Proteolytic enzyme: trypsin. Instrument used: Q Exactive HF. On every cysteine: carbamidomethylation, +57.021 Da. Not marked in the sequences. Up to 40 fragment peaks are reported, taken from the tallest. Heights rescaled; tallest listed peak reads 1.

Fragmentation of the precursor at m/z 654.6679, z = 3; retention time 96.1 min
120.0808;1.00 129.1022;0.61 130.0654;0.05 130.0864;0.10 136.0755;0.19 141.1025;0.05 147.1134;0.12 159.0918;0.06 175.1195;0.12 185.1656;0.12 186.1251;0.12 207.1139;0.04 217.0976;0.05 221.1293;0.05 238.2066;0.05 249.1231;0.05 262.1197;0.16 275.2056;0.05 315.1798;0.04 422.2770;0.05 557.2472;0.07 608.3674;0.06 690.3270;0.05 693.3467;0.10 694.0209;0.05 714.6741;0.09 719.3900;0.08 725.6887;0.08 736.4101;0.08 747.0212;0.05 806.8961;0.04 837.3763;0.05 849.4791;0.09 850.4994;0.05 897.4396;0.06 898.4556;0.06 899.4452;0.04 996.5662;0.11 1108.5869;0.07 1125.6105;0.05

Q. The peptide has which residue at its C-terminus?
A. K, lysine.

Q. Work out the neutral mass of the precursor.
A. Multiplying (m/z − 1.00728) by 3 gives a neutral mass of 1960.982 Da.

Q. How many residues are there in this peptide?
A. A total of 15 residues.

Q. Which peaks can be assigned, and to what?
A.
* 147.1134 = y1 +K
* 275.2056 = y2 +K
* 422.2770 = y3 +F
* 608.3674 = y4 +W
* 736.4101 = y5 +Q
* 996.5662 = y7 +FL
* 1125.6105 = y8 +E
* 186.1251 = b2 +GK
* 690.3270 = b6
* 837.3763 = b7 +F
* 557.2472 = b9++ +EF
* 129.1022 = y1-H2O
* 130.0864 = y1-NH3
* 719.3900 = y5-NH3
* 1108.5869 = y8-NH3
* 806.8961 = y12-NH3++
* 315.1798 = b3-H2O
* 899.4452 = b14-H2O++
* 262.1197 = internal NF
* 120.0808 = Imm-F
* 159.0918 = Imm-W

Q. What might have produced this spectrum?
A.
1. GKFQDNFEFLQWFKK (confidence 99%)